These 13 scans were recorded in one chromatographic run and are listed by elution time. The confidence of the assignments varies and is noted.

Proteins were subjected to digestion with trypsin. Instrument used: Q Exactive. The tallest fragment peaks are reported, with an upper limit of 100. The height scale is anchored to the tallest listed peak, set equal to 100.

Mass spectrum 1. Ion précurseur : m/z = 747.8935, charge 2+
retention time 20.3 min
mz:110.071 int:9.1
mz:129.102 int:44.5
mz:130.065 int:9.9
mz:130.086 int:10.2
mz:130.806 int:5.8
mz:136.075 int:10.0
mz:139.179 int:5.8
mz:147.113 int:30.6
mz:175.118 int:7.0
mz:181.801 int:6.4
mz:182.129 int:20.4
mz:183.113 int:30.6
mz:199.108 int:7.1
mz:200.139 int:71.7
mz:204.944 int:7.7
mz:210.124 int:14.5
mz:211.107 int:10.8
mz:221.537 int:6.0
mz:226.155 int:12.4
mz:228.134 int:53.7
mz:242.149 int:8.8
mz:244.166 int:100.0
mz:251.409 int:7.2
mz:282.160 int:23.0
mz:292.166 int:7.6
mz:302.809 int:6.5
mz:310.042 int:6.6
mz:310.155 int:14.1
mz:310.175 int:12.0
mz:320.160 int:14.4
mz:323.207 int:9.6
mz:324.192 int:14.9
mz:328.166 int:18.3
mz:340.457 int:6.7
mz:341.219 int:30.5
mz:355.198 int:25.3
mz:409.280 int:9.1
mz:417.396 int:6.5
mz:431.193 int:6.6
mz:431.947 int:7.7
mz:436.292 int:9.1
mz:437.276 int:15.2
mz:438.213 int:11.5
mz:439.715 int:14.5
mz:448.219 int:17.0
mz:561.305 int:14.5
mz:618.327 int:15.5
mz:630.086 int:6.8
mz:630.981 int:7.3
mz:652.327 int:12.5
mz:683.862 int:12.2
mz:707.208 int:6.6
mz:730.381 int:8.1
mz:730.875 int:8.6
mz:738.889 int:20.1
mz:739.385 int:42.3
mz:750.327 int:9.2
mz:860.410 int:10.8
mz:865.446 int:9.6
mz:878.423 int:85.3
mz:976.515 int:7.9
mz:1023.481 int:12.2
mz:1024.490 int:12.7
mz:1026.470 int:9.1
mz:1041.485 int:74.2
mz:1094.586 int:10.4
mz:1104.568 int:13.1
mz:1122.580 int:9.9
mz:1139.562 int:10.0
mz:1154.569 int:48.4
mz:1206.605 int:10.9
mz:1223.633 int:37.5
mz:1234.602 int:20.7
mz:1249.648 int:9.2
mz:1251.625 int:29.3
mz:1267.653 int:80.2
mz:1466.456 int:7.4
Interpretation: QVLLYPEKEEPK plus a sodium ion in place of a proton (+21.982 Da), site not determined
Est. probability: 90%
Other candidates: none close
Matched peaks: 129.102 y1-H2O | 130.086 y1-NH3 | 136.075 immonium Y | 147.113 y1 | 200.139 a2 | 210.124 b2-H2O | 211.107 b2-NH3 | 226.155 y2-H2O | 228.134 b2 | 244.166 y2 | 323.207 b3-H2O | 324.192 b3-NH3 | 341.219 b3 | 355.198 y3-H2O | 436.292 b4-H2O | 437.276 b4-NH3 | 439.715 y7²⁺ | 652.327 y5 | 683.862 y11²⁺ | 738.889 precursor-H2O²⁺ | 739.385 precursor-NH3²⁺ | 860.410 y7-H2O | 878.423 y7 | 1023.481 y8-H2O | 1024.490 y8-H2O M+1 | 1041.485 y8 | 1094.586 a9 | 1104.568 b9-H2O | 1122.580 b9 | 1154.569 y9 | 1223.633 a10 | 1234.602 b10-NH3 | 1249.648 y10-H2O | 1251.625 b10 | 1267.653 y10

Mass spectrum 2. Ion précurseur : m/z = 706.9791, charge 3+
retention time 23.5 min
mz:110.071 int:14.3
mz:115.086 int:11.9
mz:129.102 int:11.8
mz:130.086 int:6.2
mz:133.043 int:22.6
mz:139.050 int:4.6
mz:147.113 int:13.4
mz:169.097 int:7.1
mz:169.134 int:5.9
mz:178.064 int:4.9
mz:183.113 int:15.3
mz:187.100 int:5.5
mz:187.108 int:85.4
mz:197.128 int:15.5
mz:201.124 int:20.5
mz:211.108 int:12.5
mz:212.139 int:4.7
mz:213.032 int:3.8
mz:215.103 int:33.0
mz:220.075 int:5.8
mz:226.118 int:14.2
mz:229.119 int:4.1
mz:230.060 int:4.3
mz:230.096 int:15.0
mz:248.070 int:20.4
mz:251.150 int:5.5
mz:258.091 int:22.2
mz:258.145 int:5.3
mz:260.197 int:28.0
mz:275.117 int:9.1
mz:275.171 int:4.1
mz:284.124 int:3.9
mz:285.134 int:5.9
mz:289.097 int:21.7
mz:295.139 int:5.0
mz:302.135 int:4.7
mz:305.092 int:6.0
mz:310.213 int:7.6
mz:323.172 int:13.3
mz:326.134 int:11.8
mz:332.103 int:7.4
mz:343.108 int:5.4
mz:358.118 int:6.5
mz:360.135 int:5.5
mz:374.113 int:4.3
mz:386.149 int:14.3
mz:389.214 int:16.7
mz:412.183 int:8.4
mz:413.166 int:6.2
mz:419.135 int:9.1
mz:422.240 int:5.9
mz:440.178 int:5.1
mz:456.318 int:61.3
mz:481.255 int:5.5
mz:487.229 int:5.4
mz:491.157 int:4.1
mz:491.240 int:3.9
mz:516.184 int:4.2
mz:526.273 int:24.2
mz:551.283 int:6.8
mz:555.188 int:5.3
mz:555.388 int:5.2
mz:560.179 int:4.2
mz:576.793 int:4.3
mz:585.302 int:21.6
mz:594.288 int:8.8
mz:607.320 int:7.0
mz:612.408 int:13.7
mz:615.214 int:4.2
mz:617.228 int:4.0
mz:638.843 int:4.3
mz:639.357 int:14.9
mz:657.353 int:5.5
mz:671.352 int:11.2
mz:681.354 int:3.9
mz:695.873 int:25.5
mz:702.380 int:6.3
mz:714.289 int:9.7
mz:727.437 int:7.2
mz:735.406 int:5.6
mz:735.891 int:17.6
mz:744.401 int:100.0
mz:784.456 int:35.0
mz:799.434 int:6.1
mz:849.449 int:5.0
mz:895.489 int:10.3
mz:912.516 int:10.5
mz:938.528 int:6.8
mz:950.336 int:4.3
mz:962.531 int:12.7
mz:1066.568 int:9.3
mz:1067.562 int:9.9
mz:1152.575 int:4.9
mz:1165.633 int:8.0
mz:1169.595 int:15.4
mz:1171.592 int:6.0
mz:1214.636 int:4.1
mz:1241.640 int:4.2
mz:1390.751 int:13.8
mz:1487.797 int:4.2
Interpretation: EVDSC[+57.0215]QC[+57.0215]APC[+57.0215]QGN[+0.9840]GVPVLK
Est. probability: 99%
Other candidates: none close
Matched peaks: 129.102 y1-H2O | 130.086 y1-NH3 | 133.043 immonium C(cam) | 147.113 y1 | 201.124 a2 | 211.108 b2-H2O | 229.119 b2 | 260.197 y2 | 284.124 VDS-H2O internal | 302.135 VDS internal | 310.213 PVL internal | 326.134 b3-H2O | 360.135 QC[+57.0215]A internal | 386.149 PC[+57.0215]Q internal | 413.166 b4-H2O | 456.318 y4 | 491.157 DSC[+57.0215]Q internal | 555.388 y5 | 576.793 y11-NH3²⁺ | 585.302 y11²⁺ | 612.408 y6 | 727.437 y7 | 784.456 y8 | 895.489 y9-NH3 | 912.516 y9 | 950.336 b8 | 1152.575 y11-NH3 | 1169.595 y11

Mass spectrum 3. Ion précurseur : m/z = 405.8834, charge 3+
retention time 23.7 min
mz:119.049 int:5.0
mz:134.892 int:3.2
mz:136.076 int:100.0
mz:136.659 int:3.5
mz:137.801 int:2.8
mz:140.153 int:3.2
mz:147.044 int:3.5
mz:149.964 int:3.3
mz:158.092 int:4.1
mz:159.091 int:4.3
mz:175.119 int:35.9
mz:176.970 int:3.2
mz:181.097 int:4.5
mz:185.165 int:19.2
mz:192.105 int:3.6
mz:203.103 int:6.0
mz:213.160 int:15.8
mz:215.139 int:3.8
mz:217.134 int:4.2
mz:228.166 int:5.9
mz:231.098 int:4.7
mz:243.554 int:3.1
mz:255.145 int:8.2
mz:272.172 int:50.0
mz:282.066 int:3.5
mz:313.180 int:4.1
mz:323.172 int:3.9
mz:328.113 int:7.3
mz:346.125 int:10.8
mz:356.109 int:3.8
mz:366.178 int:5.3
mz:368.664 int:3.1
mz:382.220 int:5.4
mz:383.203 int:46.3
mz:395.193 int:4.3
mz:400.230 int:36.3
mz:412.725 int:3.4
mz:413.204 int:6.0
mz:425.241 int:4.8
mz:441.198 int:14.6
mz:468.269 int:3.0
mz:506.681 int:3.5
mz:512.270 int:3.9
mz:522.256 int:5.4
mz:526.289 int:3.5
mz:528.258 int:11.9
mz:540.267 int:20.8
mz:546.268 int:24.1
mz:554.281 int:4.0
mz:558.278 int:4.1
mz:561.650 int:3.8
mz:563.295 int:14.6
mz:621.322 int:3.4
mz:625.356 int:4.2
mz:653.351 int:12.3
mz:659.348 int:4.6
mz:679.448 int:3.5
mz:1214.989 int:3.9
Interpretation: VLT[-18.0106]EDIYQPR
Est. probability: 55%
Other candidates: VLTE[-18.0106]DIYQPR (prob. 20%); VLTED[-18.0106]IYQPR (prob. 15%)
Localization is not certain.
Matched peaks (best match): 136.076 immonium Y | 158.092 y1-NH3 | 175.119 y1 | 185.165 a2 | 192.105 y3-NH3²⁺ | 213.160 b2 | 255.145 y2-NH3 | 272.172 y2 | 328.113 T[-18.0106]ED internal | 382.220 y3-H2O | 383.203 y3-NH3 | 400.230 y3 | 425.241 b4 | 441.198 LT[-18.0106]ED internal | 512.270 a5 | 522.256 b5-H2O | 540.267 b5 | 546.268 y4-NH3 | 563.295 y4 | 625.356 a6 | 653.351 b6 | 659.348 y5-NH3

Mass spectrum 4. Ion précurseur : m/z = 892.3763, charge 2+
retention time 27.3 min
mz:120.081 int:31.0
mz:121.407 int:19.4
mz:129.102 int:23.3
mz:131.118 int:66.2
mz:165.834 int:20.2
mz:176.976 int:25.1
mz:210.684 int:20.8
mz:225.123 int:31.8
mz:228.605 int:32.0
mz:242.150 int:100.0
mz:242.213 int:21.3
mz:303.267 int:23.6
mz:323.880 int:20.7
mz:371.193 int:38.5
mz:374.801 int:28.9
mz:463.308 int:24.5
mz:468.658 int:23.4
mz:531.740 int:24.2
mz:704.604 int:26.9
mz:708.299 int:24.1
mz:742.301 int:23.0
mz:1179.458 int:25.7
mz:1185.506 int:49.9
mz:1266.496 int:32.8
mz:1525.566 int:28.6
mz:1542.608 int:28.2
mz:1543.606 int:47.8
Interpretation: LQEFSDQLSDYC[+57.0215]EK with a sodium ion in place of a proton (+21.982 Da) (unlocalised)
Est. probability: 40%
Other candidates: none close
Matched peaks: 120.081 immonium F | 129.102 y1-H2O | 225.123 b2-NH3 | 242.150 b2 | 371.193 b3 | 742.301 b6 | 1179.458 y9 | 1185.506 b10 | 1266.496 y10 | 1525.566 y12-NH3 | 1542.608 y12 | 1543.606 y12 M+1

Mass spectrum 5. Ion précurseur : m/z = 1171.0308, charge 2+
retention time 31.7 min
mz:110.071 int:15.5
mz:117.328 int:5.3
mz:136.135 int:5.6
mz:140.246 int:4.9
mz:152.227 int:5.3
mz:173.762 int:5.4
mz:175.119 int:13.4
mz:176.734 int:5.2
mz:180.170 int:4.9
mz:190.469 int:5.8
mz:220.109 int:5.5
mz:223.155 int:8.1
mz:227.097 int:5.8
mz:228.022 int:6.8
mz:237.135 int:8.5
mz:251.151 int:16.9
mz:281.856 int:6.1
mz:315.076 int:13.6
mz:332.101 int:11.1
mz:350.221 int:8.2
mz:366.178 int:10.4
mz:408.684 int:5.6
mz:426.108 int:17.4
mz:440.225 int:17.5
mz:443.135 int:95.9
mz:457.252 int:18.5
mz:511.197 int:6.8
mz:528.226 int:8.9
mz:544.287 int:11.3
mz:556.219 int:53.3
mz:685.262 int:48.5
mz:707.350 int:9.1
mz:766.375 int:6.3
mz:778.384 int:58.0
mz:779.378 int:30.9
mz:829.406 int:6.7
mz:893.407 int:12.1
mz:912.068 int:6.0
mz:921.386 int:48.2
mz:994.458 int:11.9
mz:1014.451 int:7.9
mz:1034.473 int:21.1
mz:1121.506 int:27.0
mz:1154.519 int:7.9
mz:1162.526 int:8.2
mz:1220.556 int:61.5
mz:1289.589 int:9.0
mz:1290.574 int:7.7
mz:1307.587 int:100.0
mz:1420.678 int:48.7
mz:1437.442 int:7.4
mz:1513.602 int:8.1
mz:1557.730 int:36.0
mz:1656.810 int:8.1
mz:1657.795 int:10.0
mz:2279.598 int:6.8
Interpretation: C[+57.0215]GNQ[-17.0265]LEVHLSPETDAYSPGQR
Est. probability: 40%
Other candidates: C[+57.0215]GN[-17.0265]QLEVHLSPETDAYSPGQR (prob. 35%)
Localization is not certain.
Matched peaks (best match): 110.071 immonium H | 175.119 y1 | 223.155 HL-CO internal | 237.135 VH internal | 251.151 HL internal | 315.076 b3-NH3 | 332.101 b3 | 350.221 VHL internal | 366.178 EVH internal | 426.108 b4-NH3 | 440.225 y4-NH3 | 443.135 b4 | 457.252 y4 | 528.226 a5 | 544.287 y5 | 556.219 b5 | 685.262 b6 | 707.350 y6 | 778.384 y7 | 893.407 y8 | 921.386 b8 | 994.458 y9 | 1034.473 b9 | 1121.506 b10 | 1162.526 precursor-NH3²⁺ | 1220.556 y11 | 1289.589 y12-H2O | 1307.587 y12 | 1420.678 y13 | 1557.730 y14 | 1656.810 y15

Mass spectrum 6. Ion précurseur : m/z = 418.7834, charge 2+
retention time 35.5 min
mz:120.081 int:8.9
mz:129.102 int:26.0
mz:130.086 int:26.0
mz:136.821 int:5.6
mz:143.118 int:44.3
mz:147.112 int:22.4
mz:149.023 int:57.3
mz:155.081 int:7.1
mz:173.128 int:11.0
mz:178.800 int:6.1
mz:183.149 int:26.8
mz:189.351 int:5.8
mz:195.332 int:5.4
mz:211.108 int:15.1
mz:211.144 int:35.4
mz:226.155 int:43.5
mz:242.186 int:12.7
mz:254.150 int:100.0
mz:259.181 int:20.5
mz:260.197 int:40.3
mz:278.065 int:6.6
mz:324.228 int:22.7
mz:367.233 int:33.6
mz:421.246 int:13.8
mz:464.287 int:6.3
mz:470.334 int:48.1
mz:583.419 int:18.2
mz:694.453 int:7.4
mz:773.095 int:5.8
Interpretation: [+26.0157]-VQIPILK
Est. probability: 90%
Other candidates: none close
Matched peaks: 129.102 y1-H2O | 130.086 y1-NH3 | 147.112 y1 | 183.149 IP-CO internal | 211.144 IP internal | 226.155 a2 | 242.186 y2-H2O | 254.150 b2 | 260.197 y2 | 324.228 IPI internal | 367.233 b3 | 464.287 b4 | 470.334 y4 | 583.419 y5 | 694.453 y6-NH3

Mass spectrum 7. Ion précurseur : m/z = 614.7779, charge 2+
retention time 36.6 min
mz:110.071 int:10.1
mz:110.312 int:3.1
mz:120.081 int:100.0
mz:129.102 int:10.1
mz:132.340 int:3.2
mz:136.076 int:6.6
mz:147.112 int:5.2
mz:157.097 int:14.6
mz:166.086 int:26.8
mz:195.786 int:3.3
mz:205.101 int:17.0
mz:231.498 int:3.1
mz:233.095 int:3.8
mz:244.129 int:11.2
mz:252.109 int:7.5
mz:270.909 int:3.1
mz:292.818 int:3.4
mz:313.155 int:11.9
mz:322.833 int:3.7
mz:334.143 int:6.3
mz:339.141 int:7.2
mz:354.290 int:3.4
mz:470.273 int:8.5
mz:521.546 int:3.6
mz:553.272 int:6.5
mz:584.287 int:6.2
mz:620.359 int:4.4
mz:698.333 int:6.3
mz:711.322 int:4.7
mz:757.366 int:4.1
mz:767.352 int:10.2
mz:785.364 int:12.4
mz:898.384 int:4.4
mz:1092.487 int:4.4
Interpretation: TMTIHNSMFF
Est. probability: 99%
Other candidates: none close
Matched peaks: 110.071 immonium H | 120.081 immonium F | 166.086 y1 | 205.101 a2 | 233.095 b2 | 252.109 HN internal | 313.155 y2 | 334.143 b3 | 339.141 HNS internal | 584.287 b5 | 698.333 b6 | 757.366 a7 | 767.352 b7-H2O | 785.364 b7 | 898.384 b8-H2O

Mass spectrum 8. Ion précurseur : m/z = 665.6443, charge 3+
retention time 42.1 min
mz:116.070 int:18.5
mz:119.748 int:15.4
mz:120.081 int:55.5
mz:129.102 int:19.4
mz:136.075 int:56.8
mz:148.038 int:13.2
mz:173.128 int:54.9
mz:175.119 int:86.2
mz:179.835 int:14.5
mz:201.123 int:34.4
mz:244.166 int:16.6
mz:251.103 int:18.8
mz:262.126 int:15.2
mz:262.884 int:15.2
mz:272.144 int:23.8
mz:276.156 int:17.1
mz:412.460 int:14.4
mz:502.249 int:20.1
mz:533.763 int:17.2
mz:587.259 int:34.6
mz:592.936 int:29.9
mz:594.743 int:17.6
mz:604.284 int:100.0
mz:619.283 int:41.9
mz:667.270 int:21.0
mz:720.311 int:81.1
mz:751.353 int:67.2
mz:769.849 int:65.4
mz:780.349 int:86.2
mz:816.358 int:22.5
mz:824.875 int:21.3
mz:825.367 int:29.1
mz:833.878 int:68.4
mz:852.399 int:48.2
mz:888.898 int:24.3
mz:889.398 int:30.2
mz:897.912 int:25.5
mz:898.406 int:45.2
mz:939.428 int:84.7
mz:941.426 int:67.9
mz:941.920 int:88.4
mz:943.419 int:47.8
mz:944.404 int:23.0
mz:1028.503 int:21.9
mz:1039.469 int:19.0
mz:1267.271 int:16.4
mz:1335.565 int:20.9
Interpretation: LSQQVSDYLSTFNWER and a sodium ion in place of a proton (+21.982 Da), position not fixed by the fragments
Est. probability: 90%
Other candidates: none close
Matched peaks: 120.081 immonium F | 136.075 immonium Y | 173.128 a2 | 175.119 y1 | 201.123 b2 | 587.259 y4-NH3 | 604.284 y4 | 720.311 y11²⁺ | 751.353 y5 | 769.849 y12²⁺ | 780.349 b7 | 824.875 y13-H2O²⁺ | 825.367 y13-NH3²⁺ | 833.878 y13²⁺ | 852.399 y6 | 888.898 y14-H2O²⁺ | 889.398 y14-NH3²⁺ | 897.912 y14²⁺ | 898.406 y14²⁺ M+1 | 939.428 y7 | 941.426 y15²⁺ | 941.920 y15²⁺ M+1 | 943.419 b8 | 1039.469 b9-NH3 | 1335.565 y10-NH3

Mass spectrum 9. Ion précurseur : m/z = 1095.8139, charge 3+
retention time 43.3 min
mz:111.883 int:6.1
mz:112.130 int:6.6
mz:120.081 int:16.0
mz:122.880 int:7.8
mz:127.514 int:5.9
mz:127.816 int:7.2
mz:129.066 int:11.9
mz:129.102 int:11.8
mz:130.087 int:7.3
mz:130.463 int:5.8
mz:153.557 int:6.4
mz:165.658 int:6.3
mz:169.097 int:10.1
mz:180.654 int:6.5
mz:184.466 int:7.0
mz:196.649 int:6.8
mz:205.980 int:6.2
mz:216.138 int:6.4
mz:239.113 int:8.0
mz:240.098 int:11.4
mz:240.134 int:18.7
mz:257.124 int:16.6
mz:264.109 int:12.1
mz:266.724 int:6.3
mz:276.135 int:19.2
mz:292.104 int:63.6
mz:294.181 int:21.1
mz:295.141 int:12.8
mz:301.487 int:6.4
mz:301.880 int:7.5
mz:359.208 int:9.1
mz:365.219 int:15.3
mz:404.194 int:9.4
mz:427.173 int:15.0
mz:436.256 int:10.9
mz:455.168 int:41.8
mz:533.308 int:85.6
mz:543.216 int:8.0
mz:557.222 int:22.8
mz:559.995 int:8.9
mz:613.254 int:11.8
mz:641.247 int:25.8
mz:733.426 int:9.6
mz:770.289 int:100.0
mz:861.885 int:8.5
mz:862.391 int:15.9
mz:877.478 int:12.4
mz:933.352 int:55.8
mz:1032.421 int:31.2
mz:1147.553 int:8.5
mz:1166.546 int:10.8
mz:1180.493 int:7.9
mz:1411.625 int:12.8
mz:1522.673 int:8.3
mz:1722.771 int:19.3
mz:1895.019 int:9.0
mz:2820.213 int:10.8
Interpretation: GN[-17.0265]HYWEYVFQQQPSQEDC[+57.0215]EGSSLPAAFK
Est. probability: 70%
Other candidates: none close
Matched peaks: 120.081 immonium F | 129.102 y1-H2O | 130.087 y1-NH3 | 169.097 PA internal | 240.134 PAA internal | 257.124 QQ internal | 264.109 a3 | 276.135 FQ internal | 292.104 b3 | 294.181 y2 | 365.219 y3 | 404.194 FQQ internal | 427.173 a4 | 436.256 y4 | 455.168 b4 | 533.308 y5 | 557.222 PSQED internal | 613.254 a5 | 641.247 b5 | 733.426 y7 | 770.289 b6 | 861.885 y16²⁺ | 862.391 y16²⁺ M+1 | 877.478 y9 | 933.352 b7 | 1032.421 b8 | 1166.546 y11 | 1722.771 y16

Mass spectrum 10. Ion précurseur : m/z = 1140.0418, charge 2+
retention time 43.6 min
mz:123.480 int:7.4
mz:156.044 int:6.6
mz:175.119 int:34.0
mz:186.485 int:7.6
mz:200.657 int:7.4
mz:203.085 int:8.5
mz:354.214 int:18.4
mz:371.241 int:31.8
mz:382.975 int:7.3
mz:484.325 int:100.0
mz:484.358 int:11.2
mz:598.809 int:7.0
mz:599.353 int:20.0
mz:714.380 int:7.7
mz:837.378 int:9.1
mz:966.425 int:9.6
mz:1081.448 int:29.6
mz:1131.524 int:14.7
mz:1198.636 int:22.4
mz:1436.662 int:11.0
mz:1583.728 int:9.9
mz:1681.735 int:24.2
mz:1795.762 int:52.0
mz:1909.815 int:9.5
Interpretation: AMELLQEEDLIEEDDIPVR plus a sodium ion in place of a proton (+21.982 Da), site not determined
Est. probability: 90%
Other candidates: none close
Matched peaks: 175.119 y1 | 203.085 b2 | 354.214 y3-NH3 | 371.241 y3 | 484.325 y4 | 599.353 y5 | 714.380 y6 | 837.378 b7 | 966.425 b8 | 1081.448 b9 | 1131.524 precursor-NH3²⁺ | 1198.636 y10 | 1436.662 b12 | 1795.762 b15

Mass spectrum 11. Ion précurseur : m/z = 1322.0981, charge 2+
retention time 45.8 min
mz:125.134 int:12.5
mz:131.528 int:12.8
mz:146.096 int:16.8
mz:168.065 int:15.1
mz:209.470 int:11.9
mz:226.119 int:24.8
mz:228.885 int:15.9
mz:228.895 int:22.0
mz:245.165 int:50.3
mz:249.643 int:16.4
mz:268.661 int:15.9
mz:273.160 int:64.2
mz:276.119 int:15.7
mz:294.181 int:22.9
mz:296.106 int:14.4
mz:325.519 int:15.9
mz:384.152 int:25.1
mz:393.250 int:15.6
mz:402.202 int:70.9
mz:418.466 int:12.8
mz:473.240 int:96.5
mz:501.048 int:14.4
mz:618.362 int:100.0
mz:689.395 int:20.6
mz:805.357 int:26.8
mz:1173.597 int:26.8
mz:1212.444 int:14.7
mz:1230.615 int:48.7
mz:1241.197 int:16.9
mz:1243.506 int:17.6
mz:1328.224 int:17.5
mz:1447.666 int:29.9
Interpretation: [+26.0157]-VFEAMNSYDLGC[+57.0215]GPGGGDTAPQVFK
Est. probability: 40%
Other candidates: none close
Matched peaks: 226.119 PQ internal | 245.165 a2 | 273.160 b2 | 294.181 y2 | 384.152 PGGGD internal | 393.250 y3 | 402.202 b3 | 473.240 b4 | 618.362 y5 | 689.395 y6 | 805.357 b7 | 1173.597 y12 | 1230.615 y13 | 1447.666 y15

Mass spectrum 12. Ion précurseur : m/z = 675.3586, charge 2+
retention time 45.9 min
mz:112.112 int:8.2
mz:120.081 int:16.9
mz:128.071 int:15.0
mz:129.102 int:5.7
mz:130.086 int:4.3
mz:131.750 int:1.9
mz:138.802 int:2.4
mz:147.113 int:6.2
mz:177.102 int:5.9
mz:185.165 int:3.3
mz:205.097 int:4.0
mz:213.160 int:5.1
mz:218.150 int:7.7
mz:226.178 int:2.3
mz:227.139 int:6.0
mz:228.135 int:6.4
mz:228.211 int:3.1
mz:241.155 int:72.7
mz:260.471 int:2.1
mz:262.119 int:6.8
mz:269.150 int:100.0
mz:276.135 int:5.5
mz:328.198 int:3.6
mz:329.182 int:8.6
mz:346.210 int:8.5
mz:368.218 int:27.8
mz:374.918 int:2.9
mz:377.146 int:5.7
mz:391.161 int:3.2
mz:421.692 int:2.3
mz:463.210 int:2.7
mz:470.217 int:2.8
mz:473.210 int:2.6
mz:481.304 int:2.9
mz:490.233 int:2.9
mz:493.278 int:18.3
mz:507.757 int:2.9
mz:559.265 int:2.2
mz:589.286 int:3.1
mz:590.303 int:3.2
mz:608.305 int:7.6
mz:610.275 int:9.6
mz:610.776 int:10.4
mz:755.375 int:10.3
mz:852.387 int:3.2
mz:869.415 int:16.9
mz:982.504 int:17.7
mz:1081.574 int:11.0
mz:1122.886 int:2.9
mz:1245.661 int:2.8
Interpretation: [+26.0157]-LEVLNFDFQAK
Est. probability: 85%
Other candidates: none close
Matched peaks: 112.112 a1 | 120.081 immonium F | 129.102 y1-H2O | 130.086 y1-NH3 | 147.113 y1 | 185.165 VL-CO internal | 213.160 VL internal | 218.150 y2 | 228.135 LN internal | 241.155 a2 | 262.119 NF internal | 269.150 b2 | 276.135 FQ internal | 328.198 y3-H2O | 329.182 y3-NH3 | 346.210 y3 | 368.218 b3 | 377.146 NFD internal | 391.161 DFQ internal | 481.304 b4 | 490.233 LNFD internal | 493.278 y4 | 608.305 y5 | 755.375 y6 | 852.387 y7-NH3 | 869.415 y7 | 982.504 y8 | 1081.574 y9

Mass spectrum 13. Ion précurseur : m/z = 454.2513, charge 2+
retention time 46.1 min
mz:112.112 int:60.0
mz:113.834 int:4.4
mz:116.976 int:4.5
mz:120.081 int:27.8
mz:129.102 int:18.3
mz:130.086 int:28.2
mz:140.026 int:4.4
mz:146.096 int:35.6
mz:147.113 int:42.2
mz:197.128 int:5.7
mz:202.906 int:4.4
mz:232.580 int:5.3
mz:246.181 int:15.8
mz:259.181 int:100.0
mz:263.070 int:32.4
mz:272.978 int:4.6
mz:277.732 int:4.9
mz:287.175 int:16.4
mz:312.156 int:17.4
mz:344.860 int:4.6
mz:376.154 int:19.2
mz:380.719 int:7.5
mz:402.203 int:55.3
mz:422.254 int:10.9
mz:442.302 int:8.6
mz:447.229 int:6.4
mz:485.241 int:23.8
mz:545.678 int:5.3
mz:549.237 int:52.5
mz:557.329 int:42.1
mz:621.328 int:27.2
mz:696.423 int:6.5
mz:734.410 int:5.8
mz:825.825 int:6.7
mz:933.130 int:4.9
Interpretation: [+26.0157]-FLDM[+15.9949]LVK
Est. probability: 90%
Other candidates: none close
Matched peaks: 120.081 immonium F | 129.102 y1-H2O | 130.086 y1-NH3 | 146.096 a1 | 147.113 y1 | 246.181 y2 | 259.181 a2 | 263.070 DM[+15.9949] internal | 287.175 b2 | 376.154 LDM[+15.9949] internal | 402.203 b3 | 422.254 precursor-CH4SO²⁺ | 442.302 y4-CH4SO | 485.241 b4-CH4SO | 549.237 b4 | 557.329 y5-CH4SO | 621.328 y5 | 734.410 y6